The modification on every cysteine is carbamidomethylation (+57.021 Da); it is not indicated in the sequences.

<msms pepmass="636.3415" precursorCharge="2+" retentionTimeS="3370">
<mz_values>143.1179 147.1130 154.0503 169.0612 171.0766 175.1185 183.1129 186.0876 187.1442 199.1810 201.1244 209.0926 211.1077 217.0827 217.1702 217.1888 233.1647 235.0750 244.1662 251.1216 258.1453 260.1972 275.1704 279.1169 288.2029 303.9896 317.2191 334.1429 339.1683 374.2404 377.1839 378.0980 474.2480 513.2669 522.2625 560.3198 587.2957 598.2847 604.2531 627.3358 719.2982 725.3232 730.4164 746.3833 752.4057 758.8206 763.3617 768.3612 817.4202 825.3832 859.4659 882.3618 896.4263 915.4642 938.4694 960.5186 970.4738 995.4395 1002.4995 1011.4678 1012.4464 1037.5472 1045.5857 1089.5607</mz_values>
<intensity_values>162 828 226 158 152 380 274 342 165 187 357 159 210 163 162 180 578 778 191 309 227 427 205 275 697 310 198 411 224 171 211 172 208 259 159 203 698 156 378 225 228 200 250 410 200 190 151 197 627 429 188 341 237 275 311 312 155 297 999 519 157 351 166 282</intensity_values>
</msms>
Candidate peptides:
- VGIGQAGEWVQK, probability 0.99
Mods: none; Chemical formula: C57H90N16O17; Calculated monoisotopic mass: 1270.6670 Da; Bond coverage: 7 of 11; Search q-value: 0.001; Taxon: Bos taurus
Annotated peaks: 1002.4995 is y9, 147.1130 is y1, 817.4202 is y7, 746.3833 is y6, 258.1453 is y2-NH3, 627.3358 is precursor-H2O++, 275.1704 is y2, 560.3198 is y4, 374.2404 is y3

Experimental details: Taxonomy: Bos taurus. The sample: material: testes parenchyma. Proteolysis: trypsin. For these measurements the instrument was Q Exactive and fragmentation was done by HCD.